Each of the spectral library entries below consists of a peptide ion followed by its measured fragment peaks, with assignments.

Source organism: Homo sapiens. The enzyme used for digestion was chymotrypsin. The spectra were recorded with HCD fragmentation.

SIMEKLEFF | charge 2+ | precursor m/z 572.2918
120.081 241 imm. F
128.107 21
129.103 73
166.087 204 y1+
173.129 999 a2+
178.312 17
201.124 219 b2+
233.096 15 int ME-CO
240.135 26 int EK-H2O
243.134 21 int LE
258.145 18 int EK
261.091 40 int ME
287.143 14
313.156 103 y2+
332.165 17 b3+
353.219 12 int EKL-H2O
371.230 47 int EKL
389.186 57 int MEK
390.204 20 int LEF
399.225 14
461.208 22 b4+
472.235 17 y7++
474.276 12
482.262 14
484.260 55
499.235 41
500.219 11
500.273 29 int EKLE
502.271 123 int IMEK
518.299 54 int KLEF
528.268 15
589.303 12 b5+
603.319 17
613.303 18
629.331 21
631.314 192
647.342 31
665.298 11
665.367 11 y5-H2O+
675.337 16
683.378 97 y5+
702.387 35 b6+
744.340 11
750.387 28
760.371 21
778.382 192
785.381 14
794.410 20 y6-H2O+
812.420 121 y6+
831.430 97 b7+
900.409 30
925.450 27 y7-H2O+
943.461 344 y7+
978.498 33 b8+
997.461 15
Match confidence: 99%

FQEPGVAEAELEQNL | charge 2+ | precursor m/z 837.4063
165.103 179
169.098 395
172.116 175
187.145 166
215.140 368
217.138 996
229.119 274 y2-NH3+
233.150 706
240.099 209
243.135 190
245.133 305
246.146 393 y2+
258.109 256
276.135 709 b2+
282.182 384
294.146 154
355.126 166
356.194 302 y3-H2O+
357.178 226 y3-NH3+
365.184 187
374.205 254 y3+
383.231 244
405.179 575 b3+
409.244 211
436.221 158
454.232 289 int PGVAE
514.326 587
525.269 185 int PGVAEA
528.283 169
532.327 251
533.276 156
533.777 239
538.287 244
542.282 478
542.783 731
585.328 329
599.325 282
640.844 178
649.849 240
654.312 360
658.322 522 b6+
667.330 574
715.397 236
725.300 634
729.360 314 b7+
767.397 213
858.404 305 b8+
896.440 268
897.450 287
915.464 957
916.467 999
929.440 253 b9+
1024.500 149
1058.484 422 b10+
1083.555 296
1084.557 396
1139.530 150
1160.593 224
1171.568 216 b11+
1196.639 202
1197.642 381
1269.637 204 y12+
1328.683 158
1429.786 320
Match confidence: 99%